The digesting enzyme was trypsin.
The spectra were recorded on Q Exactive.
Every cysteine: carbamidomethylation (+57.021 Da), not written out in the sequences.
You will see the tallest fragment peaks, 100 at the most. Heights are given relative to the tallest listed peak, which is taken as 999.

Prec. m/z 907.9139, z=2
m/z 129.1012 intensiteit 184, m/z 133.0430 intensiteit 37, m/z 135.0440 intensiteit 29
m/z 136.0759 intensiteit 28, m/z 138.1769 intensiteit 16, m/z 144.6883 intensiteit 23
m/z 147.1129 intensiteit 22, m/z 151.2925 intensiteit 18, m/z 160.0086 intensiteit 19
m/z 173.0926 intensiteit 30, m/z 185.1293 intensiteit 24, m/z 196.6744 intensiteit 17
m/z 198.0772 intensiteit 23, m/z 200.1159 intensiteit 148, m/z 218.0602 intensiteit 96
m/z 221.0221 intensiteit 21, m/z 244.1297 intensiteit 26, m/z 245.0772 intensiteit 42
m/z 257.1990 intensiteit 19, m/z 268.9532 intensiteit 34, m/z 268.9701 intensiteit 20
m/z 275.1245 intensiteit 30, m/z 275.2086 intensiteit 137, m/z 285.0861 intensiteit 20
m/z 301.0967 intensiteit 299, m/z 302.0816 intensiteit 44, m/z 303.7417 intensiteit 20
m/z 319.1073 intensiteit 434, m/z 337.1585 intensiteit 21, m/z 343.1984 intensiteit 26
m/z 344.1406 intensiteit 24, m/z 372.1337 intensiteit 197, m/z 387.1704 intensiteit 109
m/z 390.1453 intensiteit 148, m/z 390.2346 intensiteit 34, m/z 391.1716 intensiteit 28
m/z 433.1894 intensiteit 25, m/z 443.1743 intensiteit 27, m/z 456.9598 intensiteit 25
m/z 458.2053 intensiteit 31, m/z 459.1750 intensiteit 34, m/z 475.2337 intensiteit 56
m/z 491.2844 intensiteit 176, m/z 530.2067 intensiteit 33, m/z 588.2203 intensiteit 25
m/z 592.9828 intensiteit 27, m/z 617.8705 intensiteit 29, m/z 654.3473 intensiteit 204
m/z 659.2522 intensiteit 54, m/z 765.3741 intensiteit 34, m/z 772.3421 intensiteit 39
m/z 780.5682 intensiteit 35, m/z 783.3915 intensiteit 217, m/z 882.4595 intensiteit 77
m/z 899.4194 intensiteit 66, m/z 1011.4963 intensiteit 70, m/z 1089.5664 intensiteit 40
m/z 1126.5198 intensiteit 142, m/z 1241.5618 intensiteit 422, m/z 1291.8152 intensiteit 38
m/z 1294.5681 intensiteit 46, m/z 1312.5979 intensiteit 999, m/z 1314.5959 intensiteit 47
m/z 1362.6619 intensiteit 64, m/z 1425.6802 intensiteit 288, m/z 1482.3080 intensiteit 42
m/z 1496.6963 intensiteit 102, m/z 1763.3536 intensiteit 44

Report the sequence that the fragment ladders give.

The precursor at m/z 907.9139, charge 2+, has a neutral mass of 1813.813 Da.

In the y series, reading runs from the C-terminus and begins at water plus a proton (19.018):
y1 147.1129: +128.0951 = K
y2 275.2086: +128.0957 = K
y3 390.2346: +115.0260 = D
y4 491.2844: +101.0498 = T
y5 654.3473: +163.0629 = Y
y6 783.3915: +129.0442 = E
y7 882.4595: +99.0680 = V
y8 1011.4963: +129.0368 = E
y9 1126.5198: +115.0235 = D
y10 1241.5618: +115.0420 = D
y11 1312.5979: +71.0361 = A
y12 1425.6802: +113.0823 = L/I
Last y ion to whole peptide (MH+): 389.14 = an open gap

b fragments, read from the N-terminus, starting with one proton (1.007):
b2 218.0602: +217.0529 = a gap that could be C(+57.02) + G
b3 319.1073: +101.0471 = T
b4 390.1453: +71.0380 = A

The steps fix [217.0529 Da]TALADDEVEYTDKK, where a mass stands for residues that they leave open. Each L may be isoleucine.

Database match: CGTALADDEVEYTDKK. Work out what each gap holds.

The gap of 217.0529 is C[+57.0215]G, calculated 217.052.
The whole peptide comes to 1813.804 Da, against 1813.813 measured.

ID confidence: 0.99
Annotated peaks:
ion	m/z
y1	147.1129
y2	275.2086
y3	390.2346
y4	491.2844
y5	654.3473
y6	783.3915
y7	882.4595
y8	1011.4963
y9	1126.5198
y10	1241.5618
y11	1312.5979
y12	1425.6802
b2	218.0602
b3	319.1073
b4	390.1453
y1-H2O	129.1012
y2-H2O	257.1990
y6-H2O	765.3741
b3-H2O	301.0967
b4-H2O	372.1337
a1	133.0430
int(TA)	173.0926
int(AL)	185.1293
int(DK)	244.1297
int(DE)	245.0772
int(GTAL)	343.1984
int(DDEV)	459.1750
Y immonium	136.0759